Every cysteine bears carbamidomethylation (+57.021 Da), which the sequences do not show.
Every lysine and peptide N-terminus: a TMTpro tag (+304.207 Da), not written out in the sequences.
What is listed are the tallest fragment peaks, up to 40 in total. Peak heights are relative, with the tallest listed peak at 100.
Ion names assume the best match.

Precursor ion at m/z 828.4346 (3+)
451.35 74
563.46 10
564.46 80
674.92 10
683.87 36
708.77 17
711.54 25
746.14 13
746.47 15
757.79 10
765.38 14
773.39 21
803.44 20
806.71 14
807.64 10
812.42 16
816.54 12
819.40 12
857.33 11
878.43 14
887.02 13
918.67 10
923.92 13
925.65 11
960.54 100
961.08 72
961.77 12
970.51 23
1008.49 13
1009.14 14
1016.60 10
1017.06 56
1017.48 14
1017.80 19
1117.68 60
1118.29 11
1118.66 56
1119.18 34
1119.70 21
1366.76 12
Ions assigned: 451.35 -> y1+ | 564.46 -> y2+ | 674.92 -> y9-H2O++ | 683.87 -> y9++ | 711.54 -> y3+ | 757.79 -> y10++ | 773.39 -> b11++ | 887.02 -> b13++ | 960.54 -> b14++ | 970.51 -> b6+ | 1017.06 -> b15++ | 1117.68 -> b7+ | 1366.76 -> y9+
Top hit: YATSNEFPDDTLNFIK
Chance of being right: 0.90
PTMs: only the fixed ones; Monoisotopic mass: 2482.2877 Da; Error: -2.3 ppm; Intensity explained: 52%; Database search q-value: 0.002; Precursor neutral mass: 2482.282 Da; Residues whose order the peaks leave open: Y1-E6, P8-T11, L12-N13

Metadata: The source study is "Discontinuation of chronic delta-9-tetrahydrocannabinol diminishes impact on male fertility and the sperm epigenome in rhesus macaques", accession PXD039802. Sample species: Macaca mulatta. The sample: run type: fraction series; material: seminal fluid; mixed conditions: pre-THC, moderate THC, heavy THC and post-discontinuation samples plus pooled reference. Digestion enzyme: trypsin. These spectra were measured on Orbitrap Fusion. Fragment m/z values are accurate only to about 0.5.